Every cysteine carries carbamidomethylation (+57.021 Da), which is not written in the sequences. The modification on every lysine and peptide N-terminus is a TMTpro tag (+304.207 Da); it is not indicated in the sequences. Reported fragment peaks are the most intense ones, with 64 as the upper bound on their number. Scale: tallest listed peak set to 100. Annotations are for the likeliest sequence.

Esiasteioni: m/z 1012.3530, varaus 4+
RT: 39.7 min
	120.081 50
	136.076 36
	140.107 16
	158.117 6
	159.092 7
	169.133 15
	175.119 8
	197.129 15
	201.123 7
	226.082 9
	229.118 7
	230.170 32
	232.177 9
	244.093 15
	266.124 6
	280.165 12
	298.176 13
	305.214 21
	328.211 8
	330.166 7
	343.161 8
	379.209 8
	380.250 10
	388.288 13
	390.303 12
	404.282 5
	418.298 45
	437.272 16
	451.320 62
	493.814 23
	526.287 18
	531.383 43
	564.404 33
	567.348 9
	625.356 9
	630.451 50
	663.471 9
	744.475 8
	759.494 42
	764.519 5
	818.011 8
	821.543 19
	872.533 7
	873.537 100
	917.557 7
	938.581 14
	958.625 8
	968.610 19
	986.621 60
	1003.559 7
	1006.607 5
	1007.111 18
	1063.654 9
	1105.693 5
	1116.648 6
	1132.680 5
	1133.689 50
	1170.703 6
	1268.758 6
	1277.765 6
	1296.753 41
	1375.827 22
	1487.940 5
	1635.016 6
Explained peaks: 873.537 (b5), 451.320 (y1), 986.621 (b6), 120.081 (immonium F), 1133.689 (b7), 630.451 (b3), 418.298 (b1), 531.383 (b2), 759.494 (b4), 1296.753 (b8), 136.076 (immonium Y), 564.404 (y2), 1375.827 (y19++), 305.214 (intact tag), 821.543 (y5), 968.610 (y6), 1007.111 (y12++), 526.287 (int. PVTLD), 244.093 (int. EN), 197.129 (int. PV), 169.133 (int. PV-CO), 938.581 (y11++), 298.176 (int. PVT), 280.165 (int. PVT-H2O), 390.303 (a1), 226.082 (int. EN-H2O), 1063.654 (y13++), 625.356 (int. PVTLDV), 663.471 (y3), 744.475 (y8++), 343.161 (int. VEN), 379.209 (int. LHQ), 818.011 (y9++), 958.625 (a6), 229.118 (int. VE), 917.557 (y19+++), 201.123 (int. VT), 330.166 (int. TLD), 1268.758 (y17-H2O++), 1277.765 (y17++), 1170.703 (y15++), 266.124 (int. HQ), 1635.016 (y9), 1487.940 (y8), 1105.693 (a7), 764.519 (y4)
Likeliest peptide: IIVENLFYPVTLDVLHQIFSKFGTVLK
Posterior probability: 0.99
Other contenders: nothing close
Monoisotopic mass: 4045.3842 Da; Error: -0.3 ppm; Explained intensity: 83%; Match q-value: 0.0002; Taxon: Mus musculus; Observed mass: 4045.383 Da; Order taken from the database: P9-V10, T11-L12, D13-V14, Q17-I18, S20-K21

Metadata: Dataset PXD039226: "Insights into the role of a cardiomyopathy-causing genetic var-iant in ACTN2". The specimen is from Mus musculus. Proteins were cut into peptides with trypsin. Note that the instrument was Q Exactive HF.